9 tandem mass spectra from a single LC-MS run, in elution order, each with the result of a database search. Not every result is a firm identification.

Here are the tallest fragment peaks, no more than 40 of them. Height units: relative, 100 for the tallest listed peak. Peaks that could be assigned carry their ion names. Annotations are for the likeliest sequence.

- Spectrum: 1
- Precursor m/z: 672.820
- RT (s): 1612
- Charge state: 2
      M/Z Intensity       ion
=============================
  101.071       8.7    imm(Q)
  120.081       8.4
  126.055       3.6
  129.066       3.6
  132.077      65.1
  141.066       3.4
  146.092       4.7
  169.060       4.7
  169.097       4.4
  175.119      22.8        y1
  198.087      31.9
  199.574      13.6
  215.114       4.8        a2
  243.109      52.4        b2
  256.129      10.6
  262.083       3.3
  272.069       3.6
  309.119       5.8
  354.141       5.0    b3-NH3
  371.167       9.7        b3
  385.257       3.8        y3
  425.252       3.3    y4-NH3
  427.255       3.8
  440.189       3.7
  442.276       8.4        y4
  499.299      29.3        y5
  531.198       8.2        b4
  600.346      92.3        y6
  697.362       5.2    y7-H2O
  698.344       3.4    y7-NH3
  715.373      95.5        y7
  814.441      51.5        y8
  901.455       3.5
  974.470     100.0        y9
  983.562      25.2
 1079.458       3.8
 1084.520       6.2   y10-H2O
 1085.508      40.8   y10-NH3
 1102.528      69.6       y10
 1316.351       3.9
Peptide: (+57.02)-GQQC(+57.02)VDTGGPIR
Confidence: 0.65
Could also be: none

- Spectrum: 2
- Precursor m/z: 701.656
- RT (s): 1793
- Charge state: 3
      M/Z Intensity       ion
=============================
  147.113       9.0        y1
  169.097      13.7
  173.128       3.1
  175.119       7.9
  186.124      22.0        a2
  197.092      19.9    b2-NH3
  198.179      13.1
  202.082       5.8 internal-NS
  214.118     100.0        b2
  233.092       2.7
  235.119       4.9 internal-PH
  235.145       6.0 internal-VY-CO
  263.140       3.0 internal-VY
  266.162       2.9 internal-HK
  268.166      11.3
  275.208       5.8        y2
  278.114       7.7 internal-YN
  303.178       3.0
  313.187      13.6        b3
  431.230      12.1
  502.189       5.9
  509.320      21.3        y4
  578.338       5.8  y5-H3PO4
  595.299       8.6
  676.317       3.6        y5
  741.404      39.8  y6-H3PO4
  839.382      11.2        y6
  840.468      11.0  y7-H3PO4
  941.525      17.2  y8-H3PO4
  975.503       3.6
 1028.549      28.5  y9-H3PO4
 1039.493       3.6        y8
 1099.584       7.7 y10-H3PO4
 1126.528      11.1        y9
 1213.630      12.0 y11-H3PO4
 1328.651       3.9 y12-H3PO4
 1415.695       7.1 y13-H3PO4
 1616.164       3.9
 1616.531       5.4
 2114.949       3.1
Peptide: VNVYNSDNASTVYS(+79.97)PHKK
Confidence: 0.99
Could also be: none
Theoretical neutral mass: 2101.9470 Da | Backbone bonds with an ion: 9 of 17

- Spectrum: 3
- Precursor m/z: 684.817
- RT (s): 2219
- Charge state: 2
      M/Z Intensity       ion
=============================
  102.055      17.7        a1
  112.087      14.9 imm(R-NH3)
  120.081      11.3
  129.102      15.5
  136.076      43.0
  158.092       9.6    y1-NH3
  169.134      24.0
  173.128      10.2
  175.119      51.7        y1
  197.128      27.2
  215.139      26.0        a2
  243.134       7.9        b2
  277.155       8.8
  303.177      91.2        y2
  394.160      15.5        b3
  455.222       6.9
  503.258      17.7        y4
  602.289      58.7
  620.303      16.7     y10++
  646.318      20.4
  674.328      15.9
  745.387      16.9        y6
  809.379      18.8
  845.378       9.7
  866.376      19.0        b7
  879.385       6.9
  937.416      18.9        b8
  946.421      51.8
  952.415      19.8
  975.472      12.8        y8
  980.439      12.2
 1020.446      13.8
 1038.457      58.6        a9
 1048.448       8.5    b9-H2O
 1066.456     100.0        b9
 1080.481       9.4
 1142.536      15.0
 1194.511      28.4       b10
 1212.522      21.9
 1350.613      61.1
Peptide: ELETELEAEQR, carrying a sodium ion in place of a proton (+21.982 Da) at an undetermined site
Confidence: 0.90
Could also be: none

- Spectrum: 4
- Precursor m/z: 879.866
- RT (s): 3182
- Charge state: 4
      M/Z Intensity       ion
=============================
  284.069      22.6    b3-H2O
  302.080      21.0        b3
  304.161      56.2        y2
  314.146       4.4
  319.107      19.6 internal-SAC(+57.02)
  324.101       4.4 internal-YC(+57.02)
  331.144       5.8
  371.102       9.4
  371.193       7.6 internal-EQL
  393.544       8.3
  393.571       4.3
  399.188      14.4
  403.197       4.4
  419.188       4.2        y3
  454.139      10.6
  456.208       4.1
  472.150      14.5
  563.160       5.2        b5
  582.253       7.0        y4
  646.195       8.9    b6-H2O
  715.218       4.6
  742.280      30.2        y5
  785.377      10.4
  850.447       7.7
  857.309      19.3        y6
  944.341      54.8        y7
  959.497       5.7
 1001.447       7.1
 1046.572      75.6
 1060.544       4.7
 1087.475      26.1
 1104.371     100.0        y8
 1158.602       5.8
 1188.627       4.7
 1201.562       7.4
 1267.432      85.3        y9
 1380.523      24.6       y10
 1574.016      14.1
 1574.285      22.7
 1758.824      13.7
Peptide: C(+39.99)SAC(+57.02)TTSLADRPFATKEEQLYC(+57.02)SDC(+57.02)YDER
Confidence: 0.40
Could also be: none

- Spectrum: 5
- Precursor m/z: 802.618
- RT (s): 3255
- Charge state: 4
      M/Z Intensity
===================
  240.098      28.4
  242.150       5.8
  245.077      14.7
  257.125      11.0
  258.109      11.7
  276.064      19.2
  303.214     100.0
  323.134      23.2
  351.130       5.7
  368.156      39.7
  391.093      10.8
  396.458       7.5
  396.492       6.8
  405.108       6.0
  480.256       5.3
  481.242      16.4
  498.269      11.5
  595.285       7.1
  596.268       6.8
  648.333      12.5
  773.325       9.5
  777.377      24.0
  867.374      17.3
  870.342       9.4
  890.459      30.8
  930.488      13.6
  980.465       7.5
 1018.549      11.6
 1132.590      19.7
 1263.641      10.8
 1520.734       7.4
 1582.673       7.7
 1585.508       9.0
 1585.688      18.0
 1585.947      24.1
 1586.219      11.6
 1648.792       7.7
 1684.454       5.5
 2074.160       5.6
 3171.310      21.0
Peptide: not identified

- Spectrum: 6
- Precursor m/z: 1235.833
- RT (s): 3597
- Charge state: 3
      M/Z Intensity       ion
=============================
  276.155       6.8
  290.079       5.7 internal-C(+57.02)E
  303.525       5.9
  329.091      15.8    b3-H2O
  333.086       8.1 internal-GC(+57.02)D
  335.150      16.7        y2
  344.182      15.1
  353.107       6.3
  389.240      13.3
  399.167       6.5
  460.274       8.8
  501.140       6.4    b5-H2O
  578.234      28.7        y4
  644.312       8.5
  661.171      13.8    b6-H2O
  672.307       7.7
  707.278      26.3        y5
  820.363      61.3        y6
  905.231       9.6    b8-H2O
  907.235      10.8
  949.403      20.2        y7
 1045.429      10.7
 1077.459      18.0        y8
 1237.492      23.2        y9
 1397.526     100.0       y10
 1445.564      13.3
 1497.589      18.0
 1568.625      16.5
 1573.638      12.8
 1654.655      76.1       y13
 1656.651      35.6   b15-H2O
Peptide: EGC(+57.02)DGC(+57.02)EDMVLLGHTNYVSAVC(+57.02)C(+57.02)QELENEC(+57.02)R as its M+1 isotope
Confidence: 0.80
Could also be: EGC(+57.02)DGC(+57.02)EDMVLLGHTN(+0.98)YVSAVC(+57.02)C(+57.02)QELENEC(+57.02)R 0.10
Deamidation and a 13C precursor both add about 1 Da.

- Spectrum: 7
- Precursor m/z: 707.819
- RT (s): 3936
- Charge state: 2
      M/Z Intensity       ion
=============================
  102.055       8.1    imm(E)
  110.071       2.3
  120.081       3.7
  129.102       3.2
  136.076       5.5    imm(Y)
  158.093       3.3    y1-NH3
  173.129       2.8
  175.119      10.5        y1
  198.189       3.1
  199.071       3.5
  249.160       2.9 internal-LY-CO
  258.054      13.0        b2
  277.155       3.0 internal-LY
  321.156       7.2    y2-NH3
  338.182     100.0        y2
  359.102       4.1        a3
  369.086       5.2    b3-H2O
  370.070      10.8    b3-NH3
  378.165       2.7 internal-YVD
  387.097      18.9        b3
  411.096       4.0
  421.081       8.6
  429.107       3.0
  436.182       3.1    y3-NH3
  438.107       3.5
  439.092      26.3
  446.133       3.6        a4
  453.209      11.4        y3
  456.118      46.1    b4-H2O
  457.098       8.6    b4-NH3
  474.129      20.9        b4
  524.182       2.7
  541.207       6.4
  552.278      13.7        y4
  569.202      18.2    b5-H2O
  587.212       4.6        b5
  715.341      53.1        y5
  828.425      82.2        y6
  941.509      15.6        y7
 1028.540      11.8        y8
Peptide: C(+57.02)N(-17.03)ESILYVDYR
Confidence: 0.75
Could also be: none

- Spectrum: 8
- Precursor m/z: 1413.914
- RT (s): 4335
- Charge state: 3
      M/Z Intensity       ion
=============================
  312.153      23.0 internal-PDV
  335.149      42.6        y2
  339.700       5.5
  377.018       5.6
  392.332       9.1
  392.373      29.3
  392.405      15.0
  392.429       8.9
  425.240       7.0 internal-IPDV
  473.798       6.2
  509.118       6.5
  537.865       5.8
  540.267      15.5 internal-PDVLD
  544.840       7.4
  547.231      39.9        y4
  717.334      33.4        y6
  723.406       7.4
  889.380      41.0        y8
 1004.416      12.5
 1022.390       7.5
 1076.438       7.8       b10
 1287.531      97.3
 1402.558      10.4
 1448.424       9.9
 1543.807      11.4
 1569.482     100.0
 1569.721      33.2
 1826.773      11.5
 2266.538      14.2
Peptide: TQDSDMDGLLNHVDEDDDNDGIPDVLDPDANGDGIPDC(+57.02)R
Confidence: 0.60
Could also be: none

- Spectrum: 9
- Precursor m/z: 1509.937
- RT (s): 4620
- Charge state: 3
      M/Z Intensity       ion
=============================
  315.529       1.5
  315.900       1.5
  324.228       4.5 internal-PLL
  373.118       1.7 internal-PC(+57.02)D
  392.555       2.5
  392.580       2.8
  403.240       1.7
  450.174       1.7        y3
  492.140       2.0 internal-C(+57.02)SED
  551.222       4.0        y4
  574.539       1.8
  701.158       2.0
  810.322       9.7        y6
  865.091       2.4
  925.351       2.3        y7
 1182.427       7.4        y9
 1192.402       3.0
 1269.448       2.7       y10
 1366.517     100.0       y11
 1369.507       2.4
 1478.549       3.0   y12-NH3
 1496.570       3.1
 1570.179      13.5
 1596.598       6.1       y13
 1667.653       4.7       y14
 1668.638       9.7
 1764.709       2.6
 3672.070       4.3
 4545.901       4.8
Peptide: GYC(+57.02)SEDC(+57.02)SAPDGSC(+57.02)NLFC(+57.02)VDEPLLLATEPSPC(+57.02)DC(+57.02)VTC(+57.02)DR as its M+1 isotope
Confidence: 0.50
Could also be: GYC(+57.02)SEDC(+57.02)SAPDGSC(+57.02)N(+0.98)LFC(+57.02)VDEPLLLATEPSPC(+57.02)DC(+57.02)VTC(+57.02)DR 0.05
Deamidation and a 13C precursor both add about 1 Da.

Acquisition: Material from Schistosoma mansoni was analysed. Sample details: material: esophageal fragment; time: adult, 45 days after mouse infection. Proteolysis: trypsin.